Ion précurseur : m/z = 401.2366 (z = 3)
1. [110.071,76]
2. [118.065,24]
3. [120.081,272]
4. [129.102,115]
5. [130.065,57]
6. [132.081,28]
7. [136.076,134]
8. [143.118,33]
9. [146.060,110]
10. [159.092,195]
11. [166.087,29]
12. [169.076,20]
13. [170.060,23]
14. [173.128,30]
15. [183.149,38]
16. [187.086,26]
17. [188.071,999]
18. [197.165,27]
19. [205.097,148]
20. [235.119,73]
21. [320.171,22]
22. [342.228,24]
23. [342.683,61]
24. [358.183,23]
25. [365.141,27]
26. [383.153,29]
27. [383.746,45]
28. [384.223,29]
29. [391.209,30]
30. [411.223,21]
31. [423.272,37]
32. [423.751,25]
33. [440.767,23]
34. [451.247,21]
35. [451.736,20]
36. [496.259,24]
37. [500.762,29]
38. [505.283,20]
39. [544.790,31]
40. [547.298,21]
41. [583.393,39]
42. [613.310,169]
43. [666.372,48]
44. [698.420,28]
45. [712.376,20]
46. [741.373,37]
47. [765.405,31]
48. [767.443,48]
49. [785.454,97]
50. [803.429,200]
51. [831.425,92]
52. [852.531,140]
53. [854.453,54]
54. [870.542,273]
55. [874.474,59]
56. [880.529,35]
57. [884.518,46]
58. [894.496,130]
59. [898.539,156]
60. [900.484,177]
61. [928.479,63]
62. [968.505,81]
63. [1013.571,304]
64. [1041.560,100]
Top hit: KVKQVDSIVW
P(correct): 0.90
Molecular formula: C56H92N14O15
Calculated mass: 1200.6867 Da
Precursor mass error: +1.1 ppm
Share of listed intensity explained: 20%
Cleavages seen: 5 of 9
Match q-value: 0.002
Protein match: SLAM family member 7 (SLAMF7, Q9NQ25)
Protein positions: 44-53
Precursor neutral mass: 1200.688 Da
Order not fixed by the main ion series: K1-V5
Peak assignments: 159.09 imm(W); 187.09 y1-H2O; 205.10 y1; 384.22 b7-H2O++; 440.77 b8-H2O++; 583.39 b5; 698.42 b6; 767.44 b7-H2O; 785.45 b7; 870.54 a8; 880.53 b8-H2O; 898.54 b8

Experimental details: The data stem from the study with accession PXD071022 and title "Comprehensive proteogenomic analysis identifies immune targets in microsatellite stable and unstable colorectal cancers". Source species: Homo sapiens. Digestion enzyme: none used. MS/MS acquired on Orbitrap Ascend.